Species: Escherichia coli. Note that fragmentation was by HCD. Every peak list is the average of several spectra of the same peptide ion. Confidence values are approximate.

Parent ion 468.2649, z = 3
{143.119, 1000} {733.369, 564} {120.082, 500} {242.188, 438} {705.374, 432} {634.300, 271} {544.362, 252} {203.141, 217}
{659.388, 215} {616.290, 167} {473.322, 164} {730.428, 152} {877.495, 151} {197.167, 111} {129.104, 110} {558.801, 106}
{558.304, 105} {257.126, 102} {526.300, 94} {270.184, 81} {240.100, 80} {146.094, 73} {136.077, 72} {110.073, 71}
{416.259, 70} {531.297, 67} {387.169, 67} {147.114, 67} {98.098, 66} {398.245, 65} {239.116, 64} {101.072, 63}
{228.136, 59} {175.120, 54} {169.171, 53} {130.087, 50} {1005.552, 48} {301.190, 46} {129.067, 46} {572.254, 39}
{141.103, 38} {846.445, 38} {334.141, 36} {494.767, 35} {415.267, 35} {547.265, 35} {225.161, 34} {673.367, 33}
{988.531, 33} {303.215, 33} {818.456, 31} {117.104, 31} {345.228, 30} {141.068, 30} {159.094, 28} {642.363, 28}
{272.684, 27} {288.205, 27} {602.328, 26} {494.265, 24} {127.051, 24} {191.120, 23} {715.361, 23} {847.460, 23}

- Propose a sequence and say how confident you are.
  [+57.0215]-LVQQFADAGIRK
Reliability: 0.99

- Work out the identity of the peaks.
  y1 147.11
y2 303.22
y4 473.32
y5 544.36
y5++ 272.68
y6 659.39
y7 730.43
y8 877.50
y9 1005.55
b2 270.18
b3 398.25
b4 526.30
b5 673.37
y1-H2O 129.10
y1-NH3 130.09
y6-NH3 642.36
y9-NH3 988.53
y9-NH3++ 494.77
y10-H2O++ 558.30
y10-NH3++ 558.80
a1 143.12
a2 242.19
int(AG) 129.07
int(VQ) 228.14
int(QQ) 257.13
int(FAD) 334.14
Q immonium 101.07
F immonium 120.08

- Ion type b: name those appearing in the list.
  b2, b3, b4 and b5.

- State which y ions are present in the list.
  y1, y2, y4, y5, y6, y7, y8 and y9.